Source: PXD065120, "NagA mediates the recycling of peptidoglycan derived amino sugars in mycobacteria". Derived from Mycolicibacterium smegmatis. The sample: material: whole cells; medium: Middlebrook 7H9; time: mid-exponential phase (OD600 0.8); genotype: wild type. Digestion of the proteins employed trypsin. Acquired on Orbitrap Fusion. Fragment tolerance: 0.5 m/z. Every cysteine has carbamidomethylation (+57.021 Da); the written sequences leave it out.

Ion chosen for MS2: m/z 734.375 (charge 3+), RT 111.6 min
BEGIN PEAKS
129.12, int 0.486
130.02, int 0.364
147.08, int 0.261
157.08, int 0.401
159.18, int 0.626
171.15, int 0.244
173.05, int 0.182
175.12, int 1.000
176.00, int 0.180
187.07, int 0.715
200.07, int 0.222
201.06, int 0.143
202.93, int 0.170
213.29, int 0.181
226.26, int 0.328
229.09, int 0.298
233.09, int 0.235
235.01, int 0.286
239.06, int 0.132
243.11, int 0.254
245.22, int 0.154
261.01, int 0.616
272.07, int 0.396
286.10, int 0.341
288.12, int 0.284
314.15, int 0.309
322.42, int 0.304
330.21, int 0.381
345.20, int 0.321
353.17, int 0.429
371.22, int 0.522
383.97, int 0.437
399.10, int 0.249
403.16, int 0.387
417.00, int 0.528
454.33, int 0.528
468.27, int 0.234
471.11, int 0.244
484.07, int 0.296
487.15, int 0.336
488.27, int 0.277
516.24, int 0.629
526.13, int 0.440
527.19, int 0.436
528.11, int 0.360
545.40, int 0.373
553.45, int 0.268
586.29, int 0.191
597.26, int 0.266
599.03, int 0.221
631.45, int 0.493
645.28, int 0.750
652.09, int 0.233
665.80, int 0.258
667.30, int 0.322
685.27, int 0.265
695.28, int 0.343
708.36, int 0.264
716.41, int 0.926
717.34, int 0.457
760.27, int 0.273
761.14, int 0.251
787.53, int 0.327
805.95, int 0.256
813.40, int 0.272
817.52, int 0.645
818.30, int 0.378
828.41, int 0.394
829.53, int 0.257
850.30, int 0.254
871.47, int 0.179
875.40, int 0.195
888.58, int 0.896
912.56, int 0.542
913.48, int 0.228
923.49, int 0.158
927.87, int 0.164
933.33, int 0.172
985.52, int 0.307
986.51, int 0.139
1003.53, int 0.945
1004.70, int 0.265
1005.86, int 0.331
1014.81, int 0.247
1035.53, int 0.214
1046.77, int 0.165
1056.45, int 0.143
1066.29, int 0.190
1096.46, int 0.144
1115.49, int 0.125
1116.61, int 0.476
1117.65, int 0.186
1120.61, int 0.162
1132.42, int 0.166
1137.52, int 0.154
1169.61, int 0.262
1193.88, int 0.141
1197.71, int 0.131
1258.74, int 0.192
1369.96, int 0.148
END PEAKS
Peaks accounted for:
y1	175.12
y9	1003.53
y6 or b7	716.41
y8	888.58
y5	645.28
y7	817.52
y4	516.24
b4	417.00
a2	129.12
y10	1116.61
b2	157.08
y3	403.16
b3	288.12
y9 13C	1004.70
b4-H2O	399.10
y12	1258.74
y10 13C	1117.65
y8-NH3	871.47
Putative IDs:
1) GVMELEGVQAALDATAELLDR, 99%
Modifications: none; Molecular formula: C93H157N25O34S; Share of listed intensity explained: 29%; Cleavages seen: 12 of 20; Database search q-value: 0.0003; Protein: Isochorismatase hydrolase (MSMEG_4976, A0R239); Residues: 36-56; Measured neutral mass: 2200.103 Da; Residues whose order the peaks leave open: G1-V2, L5-Q9, T15-A16, L19-D20